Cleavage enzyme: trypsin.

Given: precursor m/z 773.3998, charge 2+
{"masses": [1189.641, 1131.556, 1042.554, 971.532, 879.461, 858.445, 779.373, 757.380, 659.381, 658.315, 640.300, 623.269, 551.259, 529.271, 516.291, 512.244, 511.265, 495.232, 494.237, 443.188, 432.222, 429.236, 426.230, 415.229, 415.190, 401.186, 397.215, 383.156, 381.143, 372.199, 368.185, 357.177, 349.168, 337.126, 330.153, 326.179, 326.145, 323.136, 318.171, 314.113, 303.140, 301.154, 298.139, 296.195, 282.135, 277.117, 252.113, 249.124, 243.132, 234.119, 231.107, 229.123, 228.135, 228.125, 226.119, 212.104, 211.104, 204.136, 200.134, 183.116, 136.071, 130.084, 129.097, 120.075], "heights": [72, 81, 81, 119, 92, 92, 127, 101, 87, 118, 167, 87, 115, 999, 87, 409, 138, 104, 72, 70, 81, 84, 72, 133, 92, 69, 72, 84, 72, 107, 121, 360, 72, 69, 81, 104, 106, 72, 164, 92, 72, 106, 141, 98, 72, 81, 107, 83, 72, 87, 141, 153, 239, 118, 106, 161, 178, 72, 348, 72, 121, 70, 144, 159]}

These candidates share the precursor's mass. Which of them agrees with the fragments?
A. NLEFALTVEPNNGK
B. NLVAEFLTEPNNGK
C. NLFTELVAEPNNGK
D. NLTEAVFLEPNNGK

Best fit: A

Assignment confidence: confident
Fragment assignments: y2 204.136 | b2-NH3 211.104 | b2 228.135 | y3-NH3 301.154 | int PNN 326.145 | b3 357.177 | y4-NH3 415.190 | y4 432.222 | y5-NH3 512.244 | y5 529.271 | y6-H2O 640.300 | y6 658.315 | y7 757.380 | y8 858.445 | y9 971.532 | y10 1042.554 | y11 1189.641